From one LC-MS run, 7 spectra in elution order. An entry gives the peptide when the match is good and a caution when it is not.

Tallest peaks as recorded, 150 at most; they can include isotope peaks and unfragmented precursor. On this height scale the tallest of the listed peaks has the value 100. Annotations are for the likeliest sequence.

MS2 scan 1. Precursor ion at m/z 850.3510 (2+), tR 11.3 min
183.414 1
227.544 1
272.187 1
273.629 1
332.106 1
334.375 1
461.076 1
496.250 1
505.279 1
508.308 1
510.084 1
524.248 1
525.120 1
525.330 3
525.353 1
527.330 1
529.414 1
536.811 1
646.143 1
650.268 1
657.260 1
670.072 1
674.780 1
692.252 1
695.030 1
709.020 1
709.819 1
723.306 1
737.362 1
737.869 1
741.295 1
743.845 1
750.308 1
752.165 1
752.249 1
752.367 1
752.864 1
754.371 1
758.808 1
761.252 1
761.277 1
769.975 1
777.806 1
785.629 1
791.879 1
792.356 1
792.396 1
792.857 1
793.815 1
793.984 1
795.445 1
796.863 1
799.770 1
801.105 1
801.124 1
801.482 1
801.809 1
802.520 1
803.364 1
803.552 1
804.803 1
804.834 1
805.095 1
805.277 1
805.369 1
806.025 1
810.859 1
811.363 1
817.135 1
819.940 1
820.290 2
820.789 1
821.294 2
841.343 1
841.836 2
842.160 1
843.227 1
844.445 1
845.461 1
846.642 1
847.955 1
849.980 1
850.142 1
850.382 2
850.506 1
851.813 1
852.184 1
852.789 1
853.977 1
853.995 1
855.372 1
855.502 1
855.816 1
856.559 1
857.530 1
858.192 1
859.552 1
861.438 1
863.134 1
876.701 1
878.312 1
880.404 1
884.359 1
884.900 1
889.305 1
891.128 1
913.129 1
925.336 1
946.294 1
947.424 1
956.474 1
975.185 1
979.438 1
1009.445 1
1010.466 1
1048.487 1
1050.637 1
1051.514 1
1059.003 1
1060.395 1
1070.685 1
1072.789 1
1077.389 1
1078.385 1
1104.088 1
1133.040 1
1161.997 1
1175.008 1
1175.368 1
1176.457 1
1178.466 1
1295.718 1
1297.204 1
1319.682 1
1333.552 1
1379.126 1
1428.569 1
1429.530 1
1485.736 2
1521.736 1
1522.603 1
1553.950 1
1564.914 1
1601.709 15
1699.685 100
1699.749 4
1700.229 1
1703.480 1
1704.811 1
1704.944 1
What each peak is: 525.330 = y4 | 880.404 = y7 | 1009.445 = y8 | 793.815 = y13^2+ | 820.290 = b7 | 1175.368 = b10 | 508.308 = y4-NH3 | 889.305 = b8-H2O | 1077.389 = b10-H3PO4 | 841.343 = p-H2O^2+ | 841.836 = p-NH3^2+ | 1699.685 = p | 821.294 = b7 isotope | 1078.385 = b10-H3PO4 isotope
Sequence: LS[+79.9663]GEHSESST[+79.9663]PRPR
Confidence in the match: 15%
Competing matches: LS[+79.9663]GEHSES[+79.9663]STPRPR [10%]; LS[+79.9663]GEHSESS[+79.9663]TPRPR [10%]; LSGEHS[+79.9663]ESST[+79.9663]PRPR [10%]
The peaks do not settle the modification site.
Measured neutral mass: 1698.687 Da

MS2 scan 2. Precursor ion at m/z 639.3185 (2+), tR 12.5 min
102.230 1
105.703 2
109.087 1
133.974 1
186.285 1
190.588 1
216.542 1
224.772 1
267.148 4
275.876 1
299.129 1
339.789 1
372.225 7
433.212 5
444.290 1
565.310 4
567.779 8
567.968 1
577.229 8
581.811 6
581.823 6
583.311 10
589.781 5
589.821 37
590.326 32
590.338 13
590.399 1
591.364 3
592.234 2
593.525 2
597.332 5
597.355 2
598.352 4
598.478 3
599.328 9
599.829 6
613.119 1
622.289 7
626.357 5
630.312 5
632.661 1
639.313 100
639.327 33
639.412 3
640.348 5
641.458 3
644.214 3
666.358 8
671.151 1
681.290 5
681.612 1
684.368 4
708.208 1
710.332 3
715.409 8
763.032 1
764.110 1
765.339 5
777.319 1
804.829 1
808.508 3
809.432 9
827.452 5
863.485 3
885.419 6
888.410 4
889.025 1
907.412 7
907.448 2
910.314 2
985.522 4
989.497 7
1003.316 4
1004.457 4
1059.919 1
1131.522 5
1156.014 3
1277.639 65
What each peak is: 372.225 = y3 | 597.332 = y5 | 684.368 = y6 | 681.290 = b6 | 1131.522 = b10 | 666.358 = y6-H2O | 577.229 = b5-NH3 | 583.311 = b6-H3PO4 | 888.410 = b8-H2O | 630.312 = p-H2O^2+ | 639.313 = p^2+
Sequence: KGS[+79.9663]QLSPQPQK
Confidence in the match: 45%
Competing matches: KGSQLS[+79.9663]PQPQK [45%]
The peaks do not settle the modification site.
Protein's organism: Homo sapiens
Measured neutral mass: 1276.622 Da

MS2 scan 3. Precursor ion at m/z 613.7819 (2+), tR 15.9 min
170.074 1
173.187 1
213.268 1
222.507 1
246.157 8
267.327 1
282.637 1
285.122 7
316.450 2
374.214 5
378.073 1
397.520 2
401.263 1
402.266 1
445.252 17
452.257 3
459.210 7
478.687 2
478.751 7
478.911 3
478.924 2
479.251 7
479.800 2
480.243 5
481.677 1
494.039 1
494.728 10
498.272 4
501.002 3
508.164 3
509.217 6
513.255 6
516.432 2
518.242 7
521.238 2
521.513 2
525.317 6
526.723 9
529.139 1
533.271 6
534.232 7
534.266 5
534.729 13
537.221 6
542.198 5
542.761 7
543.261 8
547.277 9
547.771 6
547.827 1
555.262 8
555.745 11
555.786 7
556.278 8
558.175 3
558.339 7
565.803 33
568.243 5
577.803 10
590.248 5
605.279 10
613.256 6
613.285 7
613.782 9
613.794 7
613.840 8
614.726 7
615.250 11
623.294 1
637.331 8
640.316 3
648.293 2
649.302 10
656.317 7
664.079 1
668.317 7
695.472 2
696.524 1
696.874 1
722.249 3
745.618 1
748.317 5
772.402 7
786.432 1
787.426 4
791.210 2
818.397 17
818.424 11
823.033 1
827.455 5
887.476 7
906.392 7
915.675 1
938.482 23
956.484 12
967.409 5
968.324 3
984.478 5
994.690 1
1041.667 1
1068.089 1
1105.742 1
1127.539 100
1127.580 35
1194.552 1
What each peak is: 246.157 = y2 | 374.214 = y3 | 445.252 = y4 | 558.339 = y5 | 786.432 = y7 | 887.476 = y8 | 956.484 = y9-H3PO4 | 478.751 = y9-H3PO4^2+ | 605.279 = p-NH3^2+ | 613.782 = p^2+ | 479.251 = y9-H3PO4^2+ isotope
Sequence: TAS[+79.9663]TNNIAQAR
Confidence in the match: 80%
Measured neutral mass: 1225.549 Da

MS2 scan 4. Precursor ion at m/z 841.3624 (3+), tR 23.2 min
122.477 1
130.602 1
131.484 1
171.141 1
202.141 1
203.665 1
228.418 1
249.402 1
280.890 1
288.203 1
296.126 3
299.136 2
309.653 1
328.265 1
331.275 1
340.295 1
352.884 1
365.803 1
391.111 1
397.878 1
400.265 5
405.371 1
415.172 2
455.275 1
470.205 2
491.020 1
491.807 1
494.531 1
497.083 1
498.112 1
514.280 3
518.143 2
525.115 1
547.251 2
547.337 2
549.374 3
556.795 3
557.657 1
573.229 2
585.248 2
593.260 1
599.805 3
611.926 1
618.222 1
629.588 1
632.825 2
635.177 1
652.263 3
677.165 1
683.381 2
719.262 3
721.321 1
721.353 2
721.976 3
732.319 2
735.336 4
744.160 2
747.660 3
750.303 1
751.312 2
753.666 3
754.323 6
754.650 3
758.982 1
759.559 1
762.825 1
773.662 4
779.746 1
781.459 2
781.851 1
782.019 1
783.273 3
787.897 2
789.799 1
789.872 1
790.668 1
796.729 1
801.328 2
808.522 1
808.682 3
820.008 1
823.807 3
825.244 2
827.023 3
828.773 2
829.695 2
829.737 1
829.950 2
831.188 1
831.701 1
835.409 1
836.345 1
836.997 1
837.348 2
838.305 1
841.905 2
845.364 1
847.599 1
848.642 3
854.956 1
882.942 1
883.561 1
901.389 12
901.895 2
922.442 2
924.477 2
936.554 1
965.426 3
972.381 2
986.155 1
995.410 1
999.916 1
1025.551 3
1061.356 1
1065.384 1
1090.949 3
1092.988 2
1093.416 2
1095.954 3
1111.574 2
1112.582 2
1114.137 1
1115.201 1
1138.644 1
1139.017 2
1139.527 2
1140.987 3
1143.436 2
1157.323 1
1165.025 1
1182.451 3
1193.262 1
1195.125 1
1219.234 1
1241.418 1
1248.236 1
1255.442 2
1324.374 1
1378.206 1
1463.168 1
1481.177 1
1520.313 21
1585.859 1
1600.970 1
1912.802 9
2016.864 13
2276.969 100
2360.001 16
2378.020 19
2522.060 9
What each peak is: 400.265 = y3 | 547.337 = y4 | 1111.574 = y10 | 599.805 = y11^2+ | 901.389 = y16^2+ | 965.426 = y17^2+ | 2016.864 = y18 | 2276.969 = y20 | 2378.020 = y21 | 593.260 = b6 | 721.321 = b7 | 836.345 = b8 | 1912.802 = y17-NH3 | 999.916 = y18-H2O^2+ | 2360.001 = y21-H2O | 901.895 = y16^2+ isotope | 1112.582 = y10 isotope
Sequence: GSTPYSQDSAY[+79.9663]SSSTTSTSFKPR
Confidence in the match: 85%
Precursor mass error: +0.3 ppm
Matched intensity: 47%
Protein's organism: Homo sapiens
Measured neutral mass: 2521.065 Da
Order taken from the database: G1-S2, P4-Y5, S9-S12, S14-S19, K21-R23

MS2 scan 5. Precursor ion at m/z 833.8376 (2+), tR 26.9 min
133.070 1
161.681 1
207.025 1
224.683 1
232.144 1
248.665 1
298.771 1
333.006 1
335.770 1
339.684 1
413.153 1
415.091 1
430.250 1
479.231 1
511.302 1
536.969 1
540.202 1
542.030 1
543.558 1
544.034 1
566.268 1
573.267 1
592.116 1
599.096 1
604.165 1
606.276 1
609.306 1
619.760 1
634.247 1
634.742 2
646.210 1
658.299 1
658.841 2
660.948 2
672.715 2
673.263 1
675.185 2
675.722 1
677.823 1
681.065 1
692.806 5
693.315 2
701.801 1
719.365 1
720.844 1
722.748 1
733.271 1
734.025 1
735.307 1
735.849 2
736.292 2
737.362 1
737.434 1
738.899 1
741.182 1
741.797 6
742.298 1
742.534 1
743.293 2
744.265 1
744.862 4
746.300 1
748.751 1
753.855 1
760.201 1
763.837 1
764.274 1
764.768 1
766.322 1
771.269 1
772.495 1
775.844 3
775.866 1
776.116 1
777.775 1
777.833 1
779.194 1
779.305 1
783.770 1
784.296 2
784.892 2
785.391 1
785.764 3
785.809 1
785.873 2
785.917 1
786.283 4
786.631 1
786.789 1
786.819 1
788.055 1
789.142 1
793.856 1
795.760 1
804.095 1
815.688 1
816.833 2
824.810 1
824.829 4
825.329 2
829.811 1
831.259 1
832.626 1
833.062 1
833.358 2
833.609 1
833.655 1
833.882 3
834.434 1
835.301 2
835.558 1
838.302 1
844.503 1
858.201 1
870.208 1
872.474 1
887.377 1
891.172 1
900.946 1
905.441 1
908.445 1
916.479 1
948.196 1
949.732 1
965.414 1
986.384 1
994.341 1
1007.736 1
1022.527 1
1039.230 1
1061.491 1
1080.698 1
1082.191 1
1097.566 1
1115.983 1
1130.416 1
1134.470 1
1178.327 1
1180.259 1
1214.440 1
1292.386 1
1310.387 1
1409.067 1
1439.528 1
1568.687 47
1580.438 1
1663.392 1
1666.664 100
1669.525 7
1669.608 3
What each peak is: 232.144 = y2 | 658.299 = y11^2+ | 741.797 = y12^2+ | 1061.491 = y10-H3PO4 | 609.306 = y11-H3PO4^2+ | 692.806 = y12-H3PO4^2+ | 733.271 = y12-NH3^2+ | 1130.416 = b9-H2O | 824.829 = p-H2O^2+ | 1666.664 = p | 693.315 = y12-H3PO4^2+ isotope | 742.298 = y12^2+ isotope | 825.329 = p-H2O^2+ isotope
Sequence: SPS[+79.9663]RSSWLS[+79.9663]TEGGR
Confidence in the match: 20%
Competing matches: SPS[+79.9663]RS[+79.9663]SWLSTEGGR [15%]; SPS[+79.9663]RSSWLST[+79.9663]EGGR [10%]; SPS[+79.9663]RSS[+79.9663]WLSTEGGR [5%]
The peaks do not settle the modification site.
Measured neutral mass: 1665.661 Da

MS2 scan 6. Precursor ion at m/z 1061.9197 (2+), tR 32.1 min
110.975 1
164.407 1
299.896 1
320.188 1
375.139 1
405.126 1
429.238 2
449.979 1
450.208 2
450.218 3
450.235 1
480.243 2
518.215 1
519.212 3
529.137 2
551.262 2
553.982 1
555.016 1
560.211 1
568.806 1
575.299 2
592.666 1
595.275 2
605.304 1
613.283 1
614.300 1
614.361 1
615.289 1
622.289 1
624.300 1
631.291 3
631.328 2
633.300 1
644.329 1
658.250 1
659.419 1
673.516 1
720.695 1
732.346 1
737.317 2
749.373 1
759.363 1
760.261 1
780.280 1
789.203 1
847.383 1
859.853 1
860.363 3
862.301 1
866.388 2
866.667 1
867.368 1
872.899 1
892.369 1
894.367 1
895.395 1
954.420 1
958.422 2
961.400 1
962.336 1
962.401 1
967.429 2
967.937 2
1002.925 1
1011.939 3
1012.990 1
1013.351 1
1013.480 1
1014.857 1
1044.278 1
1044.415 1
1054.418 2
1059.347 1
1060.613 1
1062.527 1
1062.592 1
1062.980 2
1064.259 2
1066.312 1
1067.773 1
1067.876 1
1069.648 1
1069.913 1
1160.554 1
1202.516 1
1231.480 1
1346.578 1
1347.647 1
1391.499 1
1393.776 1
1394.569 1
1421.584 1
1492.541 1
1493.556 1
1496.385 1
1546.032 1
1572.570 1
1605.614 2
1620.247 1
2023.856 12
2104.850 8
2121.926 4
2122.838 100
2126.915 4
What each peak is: 450.218 = y4 | 551.262 = y5 | 622.289 = y6 | 737.317 = y7 | 967.429 = y9 | 1231.480 = y11 | 1391.499 = y12 | 1492.541 = y13 | 1605.614 = y14 | 859.853 = y15^2+ | 405.126 = b4 | 518.215 = b5 | 631.291 = b6 | 732.346 = b7 | 892.369 = b8 | 1059.347 = b9 | 1572.570 = b14 | 1394.569 = y13-H3PO4 | 613.283 = b6-H2O | 961.400 = b9-H3PO4 | 2122.838 = p
Sequence: SDSDLLTC[+57.0215]S[+79.9663]PTEDATMGSR
Confidence in the match: 85%
Precursor mass error: +0.8 ppm
Matched intensity: 54%
Protein's organism: Homo sapiens
Measured neutral mass: 2121.825 Da
Order taken from the database: S1-D4, T11-E12, M16-R19

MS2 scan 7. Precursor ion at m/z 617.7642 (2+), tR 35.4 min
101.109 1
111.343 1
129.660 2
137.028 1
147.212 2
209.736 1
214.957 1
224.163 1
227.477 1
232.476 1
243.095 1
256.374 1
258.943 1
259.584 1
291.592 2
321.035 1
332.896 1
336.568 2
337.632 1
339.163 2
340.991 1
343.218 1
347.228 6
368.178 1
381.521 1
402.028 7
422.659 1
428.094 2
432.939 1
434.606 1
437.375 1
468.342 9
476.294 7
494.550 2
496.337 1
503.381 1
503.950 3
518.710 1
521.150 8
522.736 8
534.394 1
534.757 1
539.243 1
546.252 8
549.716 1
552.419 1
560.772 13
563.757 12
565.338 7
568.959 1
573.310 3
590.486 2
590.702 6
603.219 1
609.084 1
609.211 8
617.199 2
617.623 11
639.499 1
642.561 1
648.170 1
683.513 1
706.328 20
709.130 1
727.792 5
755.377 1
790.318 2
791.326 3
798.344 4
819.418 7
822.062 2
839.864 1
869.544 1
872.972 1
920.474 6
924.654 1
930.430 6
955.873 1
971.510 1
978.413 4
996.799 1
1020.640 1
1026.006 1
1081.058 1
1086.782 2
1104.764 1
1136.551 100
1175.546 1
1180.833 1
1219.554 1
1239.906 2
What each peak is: 347.228 = y3 | 706.328 = y6 | 819.418 = y7 | 920.474 = y8 | 546.252 = b5-H3PO4 | 790.318 = b7-H3PO4
Sequence: S[+79.9663]FTLDDESLK
Confidence in the match: 75%
Competing matches: SFT[+79.9663]LDDESLK [10%]
The peaks do not settle the modification site.
Protein's organism: Homo sapiens
Measured neutral mass: 1233.514 Da

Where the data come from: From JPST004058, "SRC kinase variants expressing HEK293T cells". Species: Homo sapiens. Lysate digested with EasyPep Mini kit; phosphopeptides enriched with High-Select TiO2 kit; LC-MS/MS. Recorded for this sample: strain: HEK293T; material: cell lysate; extract: TiO2 phosphopeptide enrichment. The digesting enzyme was trypsin.